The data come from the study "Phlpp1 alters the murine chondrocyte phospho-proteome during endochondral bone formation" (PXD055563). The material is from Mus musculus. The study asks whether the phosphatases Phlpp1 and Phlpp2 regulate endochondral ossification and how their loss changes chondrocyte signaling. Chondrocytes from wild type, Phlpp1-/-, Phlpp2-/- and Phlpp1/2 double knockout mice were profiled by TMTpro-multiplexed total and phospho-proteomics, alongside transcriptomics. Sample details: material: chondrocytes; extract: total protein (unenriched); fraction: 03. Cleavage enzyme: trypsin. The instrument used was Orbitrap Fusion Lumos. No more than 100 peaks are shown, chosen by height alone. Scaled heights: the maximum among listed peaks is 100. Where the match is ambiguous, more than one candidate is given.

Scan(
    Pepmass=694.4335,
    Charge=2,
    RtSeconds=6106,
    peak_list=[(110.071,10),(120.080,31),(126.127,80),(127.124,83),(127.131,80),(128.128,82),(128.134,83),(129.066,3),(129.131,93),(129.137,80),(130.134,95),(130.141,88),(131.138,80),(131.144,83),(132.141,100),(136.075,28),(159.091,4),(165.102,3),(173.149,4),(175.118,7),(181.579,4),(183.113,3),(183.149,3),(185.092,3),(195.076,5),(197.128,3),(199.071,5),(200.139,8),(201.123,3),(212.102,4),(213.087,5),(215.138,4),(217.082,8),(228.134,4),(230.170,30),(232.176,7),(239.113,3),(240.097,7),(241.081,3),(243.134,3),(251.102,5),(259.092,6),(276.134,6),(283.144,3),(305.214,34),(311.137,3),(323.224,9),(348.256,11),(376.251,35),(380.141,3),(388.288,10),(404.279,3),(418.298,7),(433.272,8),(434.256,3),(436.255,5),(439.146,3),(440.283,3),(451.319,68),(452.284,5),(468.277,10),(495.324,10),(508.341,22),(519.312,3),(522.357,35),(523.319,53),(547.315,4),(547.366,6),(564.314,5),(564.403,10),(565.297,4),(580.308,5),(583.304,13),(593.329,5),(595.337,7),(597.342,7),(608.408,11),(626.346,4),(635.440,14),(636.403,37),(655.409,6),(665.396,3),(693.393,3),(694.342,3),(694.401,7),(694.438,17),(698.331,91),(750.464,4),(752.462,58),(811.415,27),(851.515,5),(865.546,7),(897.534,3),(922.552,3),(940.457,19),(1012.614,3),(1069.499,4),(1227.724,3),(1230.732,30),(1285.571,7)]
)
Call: [+304.2071]-AFLPFGK[+304.2071] - 0.99
Modifications: a TMTpro tag on the N-terminus and a TMTpro tag on K7
Intensity explained: 70%
Cleavages seen: 6 of 6
Order taken from the database: none
Fragment annotation: 132.141: reporter, 130.134: reporter, 129.131: reporter, 130.141: reporter, 128.134: reporter, 131.144: reporter, 127.124: reporter, 128.128: reporter, 131.138: reporter, 126.127: reporter, 129.137: reporter, 127.131: reporter, 451.319: y1, 752.462: y4, 523.319: b2, 636.403: b3, 376.251: b1, 305.214: whole tag, 120.080: immonium F, 508.341: y2, 348.256: a1, 608.408: a3, 495.324: a2, 433.272: y5++, 865.546: y5, 655.409: y3, 1012.614: y6